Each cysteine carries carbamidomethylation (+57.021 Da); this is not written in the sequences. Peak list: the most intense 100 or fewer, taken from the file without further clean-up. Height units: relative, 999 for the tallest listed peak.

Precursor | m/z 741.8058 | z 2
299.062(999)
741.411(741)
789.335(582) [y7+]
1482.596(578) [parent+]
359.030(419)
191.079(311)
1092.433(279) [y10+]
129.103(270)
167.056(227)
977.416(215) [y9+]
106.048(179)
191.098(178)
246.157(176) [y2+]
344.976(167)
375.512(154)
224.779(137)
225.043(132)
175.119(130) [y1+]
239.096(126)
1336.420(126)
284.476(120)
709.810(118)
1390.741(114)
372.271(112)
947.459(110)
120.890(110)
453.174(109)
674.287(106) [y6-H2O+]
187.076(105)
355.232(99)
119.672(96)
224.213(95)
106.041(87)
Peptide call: M[Oxidation]DKDSTPDSDEAR
Est. probability: 90%
Formula: C56H91N17O28S
Calculated mass: 1481.5940 Da
Error: +2.0 ppm
Explained intensity: 28%
From protein: Uncharacterized protein (SRIMR7_01005, A0ABY3YTB0)
Protein positions: 1-13

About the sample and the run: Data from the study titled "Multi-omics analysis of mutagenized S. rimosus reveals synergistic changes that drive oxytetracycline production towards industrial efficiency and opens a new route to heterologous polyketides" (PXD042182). The sample derives from Streptomyces rimosus subsp. rimosus. Sample conditions: material: cells. Cleaved with trypsin. Instrument of acquisition: Q Exactive HF. The software merged each recognised isotope cluster into one peak at charge 1.